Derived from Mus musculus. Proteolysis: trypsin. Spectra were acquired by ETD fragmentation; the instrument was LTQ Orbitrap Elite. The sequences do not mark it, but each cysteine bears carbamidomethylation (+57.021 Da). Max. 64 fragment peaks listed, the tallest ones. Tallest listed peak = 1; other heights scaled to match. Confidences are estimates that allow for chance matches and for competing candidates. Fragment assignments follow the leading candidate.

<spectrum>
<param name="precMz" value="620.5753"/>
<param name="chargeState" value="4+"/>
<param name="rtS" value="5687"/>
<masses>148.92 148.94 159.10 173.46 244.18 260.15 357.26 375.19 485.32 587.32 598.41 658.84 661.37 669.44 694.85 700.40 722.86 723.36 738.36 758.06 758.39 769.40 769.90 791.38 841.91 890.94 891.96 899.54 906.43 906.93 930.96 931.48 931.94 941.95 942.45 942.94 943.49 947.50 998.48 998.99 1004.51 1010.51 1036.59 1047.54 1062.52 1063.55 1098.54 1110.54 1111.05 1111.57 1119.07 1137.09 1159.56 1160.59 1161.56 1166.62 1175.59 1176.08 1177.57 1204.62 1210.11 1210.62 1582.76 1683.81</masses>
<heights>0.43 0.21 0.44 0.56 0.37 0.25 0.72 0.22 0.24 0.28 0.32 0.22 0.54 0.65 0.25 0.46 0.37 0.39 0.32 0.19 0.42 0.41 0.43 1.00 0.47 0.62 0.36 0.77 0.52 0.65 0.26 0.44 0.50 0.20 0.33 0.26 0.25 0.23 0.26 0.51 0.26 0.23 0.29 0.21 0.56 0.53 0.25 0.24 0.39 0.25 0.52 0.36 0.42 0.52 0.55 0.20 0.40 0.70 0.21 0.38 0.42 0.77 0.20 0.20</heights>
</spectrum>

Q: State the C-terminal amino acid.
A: Residue: lysine (K).

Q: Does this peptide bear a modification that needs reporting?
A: No, there is none to report.

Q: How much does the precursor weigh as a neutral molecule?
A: That works out to 2478.272 Da: (m/z − 1.00728) × 4.

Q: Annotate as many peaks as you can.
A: 244.18 (z2), 357.26 (z3), 485.32 (z4), 587.32 (c5), 598.41 (z5), 661.37 (z11(2+)), 669.44 (z6), 700.40 (c6), 722.86 (c12(2+)), 723.36 (c12(2+) iso1), 769.40 (z13(2+)), 769.90 (z13(2+) iso1), 791.38 (c13(2+)), 841.91 (c14(2+)), 890.94 (z15(2+)), 899.54 (z8), 906.43 (c15(2+)), 906.93 (c15(2+) iso1), 941.95 (c16(2+)), 942.45 (c16(2+) iso1), 943.49 (c8), 947.50 (z16(2+)), 998.48 (c17(2+)), 998.99 (c17(2+) iso1), 1036.59 (z9), 1062.52 (c18(2+)), 1119.07 (c19(2+)), 1159.56 (c10), 1175.59 (c20(2+)), 1176.08 (c20(2+) iso1)

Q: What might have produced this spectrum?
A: EQLQALQDSEREHTEALQLLK
Conf.: firm
Runners-up: none close

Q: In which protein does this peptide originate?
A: E3 ubiquitin-protein ligase TRIM62 (Trim62, Q80V85), residues 141 to 161.

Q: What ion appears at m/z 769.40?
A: Peak at m/z 769.40, assigned z13(2+): the last 13 residues (SEREHTEALQLLK), charge 2+.

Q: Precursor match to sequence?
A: From the calculated m/z, 620.5751, an error of +0.3 ppm follows.

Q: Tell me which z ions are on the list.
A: z2, z3, z4, z5, z6, z8, z9, z11, z13, z15 and z16.